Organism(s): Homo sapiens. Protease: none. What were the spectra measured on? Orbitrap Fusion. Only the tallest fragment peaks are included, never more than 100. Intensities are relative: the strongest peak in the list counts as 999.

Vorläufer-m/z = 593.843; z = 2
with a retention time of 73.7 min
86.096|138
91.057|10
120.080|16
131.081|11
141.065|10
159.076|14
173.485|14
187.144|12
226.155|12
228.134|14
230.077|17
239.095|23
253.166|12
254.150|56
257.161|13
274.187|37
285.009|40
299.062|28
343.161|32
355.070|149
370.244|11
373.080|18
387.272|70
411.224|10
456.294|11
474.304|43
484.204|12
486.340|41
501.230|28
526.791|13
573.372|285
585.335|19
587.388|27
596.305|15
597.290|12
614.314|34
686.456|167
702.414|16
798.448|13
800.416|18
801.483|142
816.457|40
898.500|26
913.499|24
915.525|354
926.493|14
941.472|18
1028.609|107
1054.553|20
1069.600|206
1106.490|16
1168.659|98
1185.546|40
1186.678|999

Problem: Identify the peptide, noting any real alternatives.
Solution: GTINDISVLRV [high]

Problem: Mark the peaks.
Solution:
m/z 86.10: Imm-L/I
m/z 131.08: a2+
m/z 141.07: b2-H2O+
m/z 159.08: b2+
m/z 228.13: internal IN
m/z 230.08: internal ND
m/z 254.15: b3-H2O+
m/z 257.16: y2-NH3+
m/z 274.19: y2+
m/z 343.16: internal IND
m/z 370.24: y3-NH3+
m/z 387.27: y3+
m/z 456.29: internal SVLR
m/z 484.20: b5-NH3+
m/z 486.34: y4+
m/z 501.23: b5+
m/z 526.79: b10-NH3++
m/z 573.37: y5+
m/z 585.34: precursor-NH3++
m/z 596.31: b6-H2O+
m/z 597.29: b6-NH3+
m/z 614.31: b6+
m/z 686.46: y6+
m/z 800.42: b8+
m/z 801.48: y7+
m/z 898.50: y8-NH3+
m/z 913.50: b9+
m/z 915.53: y8+
m/z 1028.61: y9+
m/z 1069.60: b10+
m/z 1186.68: precursor+